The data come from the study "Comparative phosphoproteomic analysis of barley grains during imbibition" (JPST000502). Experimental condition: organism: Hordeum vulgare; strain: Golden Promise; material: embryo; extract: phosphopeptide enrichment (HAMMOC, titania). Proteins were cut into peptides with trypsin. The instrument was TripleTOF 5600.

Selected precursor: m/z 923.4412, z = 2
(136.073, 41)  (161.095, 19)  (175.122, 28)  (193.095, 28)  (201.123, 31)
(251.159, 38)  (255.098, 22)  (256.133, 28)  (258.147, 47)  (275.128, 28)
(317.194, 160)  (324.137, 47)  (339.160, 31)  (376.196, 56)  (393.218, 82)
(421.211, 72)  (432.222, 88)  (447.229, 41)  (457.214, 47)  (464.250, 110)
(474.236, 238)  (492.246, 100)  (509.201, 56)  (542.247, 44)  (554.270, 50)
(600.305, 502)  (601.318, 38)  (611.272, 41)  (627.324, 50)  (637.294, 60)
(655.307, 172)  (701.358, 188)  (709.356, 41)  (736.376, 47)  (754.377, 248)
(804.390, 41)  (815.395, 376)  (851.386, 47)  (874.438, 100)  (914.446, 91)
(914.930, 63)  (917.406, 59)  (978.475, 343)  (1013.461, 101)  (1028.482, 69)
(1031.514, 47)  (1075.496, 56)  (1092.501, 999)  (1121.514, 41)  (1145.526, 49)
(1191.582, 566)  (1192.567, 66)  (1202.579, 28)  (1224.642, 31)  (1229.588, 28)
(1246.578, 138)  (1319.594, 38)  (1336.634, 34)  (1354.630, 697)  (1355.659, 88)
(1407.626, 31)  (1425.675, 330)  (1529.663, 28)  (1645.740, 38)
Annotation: y1 +R at 175.122, y3 +AA at 317.194, y4 +D at 432.222, y6 +PA at 600.305, y7 +T at 701.358, y8 +N at 815.395, y9 +Y at 978.475, y10 +N at 1092.501, y11 +V at 1191.582, y12 +Y at 1354.630, y13 +A at 1425.675, y15 +GY at 1645.740, b2 +SL at 201.123, b3 +G at 258.147, b4 +Y at 421.211, b5 +A at 492.246, b6 +Y at 655.307, b7 +V at 754.377, b10 +NYN at 1145.526, b11 +T at 1246.578, b14 +PAD at 1529.663, y10-17 at 1075.496, y12-18 at 1336.634, b5-18 at 474.236, b6-18 at 637.294, b7-18 at 736.376, b8-17 at 851.386, b9-18 at 1013.461, a5 at 464.250, precursor-18^2 at 914.446, precursor-17^2 at 914.930, Y immonium at 136.073
Potential peptides:
  SLGYAYVNYNTPADAAR (prob. 99%)
Modified residues: none
Elemental formula: C82H120N22O27
Precursor mass error: -0.8 ppm
Intensity explained: 81%
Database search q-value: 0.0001